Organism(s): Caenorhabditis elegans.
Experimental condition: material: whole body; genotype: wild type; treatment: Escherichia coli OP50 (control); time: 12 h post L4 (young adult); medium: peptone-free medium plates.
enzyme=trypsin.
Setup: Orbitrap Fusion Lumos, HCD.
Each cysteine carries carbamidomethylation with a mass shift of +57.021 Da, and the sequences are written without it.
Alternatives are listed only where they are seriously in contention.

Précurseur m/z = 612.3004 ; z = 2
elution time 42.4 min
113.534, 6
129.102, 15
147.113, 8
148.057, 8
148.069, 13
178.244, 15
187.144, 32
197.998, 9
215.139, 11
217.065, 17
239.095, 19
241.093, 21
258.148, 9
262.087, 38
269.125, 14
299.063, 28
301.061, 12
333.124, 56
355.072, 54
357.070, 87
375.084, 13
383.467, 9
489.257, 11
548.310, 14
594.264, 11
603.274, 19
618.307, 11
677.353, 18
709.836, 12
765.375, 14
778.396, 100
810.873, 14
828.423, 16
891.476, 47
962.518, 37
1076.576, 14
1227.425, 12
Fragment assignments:
- y1, 147.113
- y5, 548.310
- y6, 677.353
- y7, 778.396
- y8, 891.476
- y9, 962.518
- y10, 1076.576
- b2, 262.087
- b3, 333.124
- y1-H2O, 129.102
- b3-CH4SO, 269.125
Peptide matches:
1) M(ox)NAITESSNLK (confidence 0.99)
Formula: C49H86N14O20S
Calculated mass: 1222.5864 Da
Error: -0.1 ppm
Matched intensity: 43%
Bond coverage: 7 of 10
Protein: Methionine synthase reductase (mtrr-1, Q17574)
Measured neutral mass: 1222.586 Da
Stretches of unproven order: S7-L10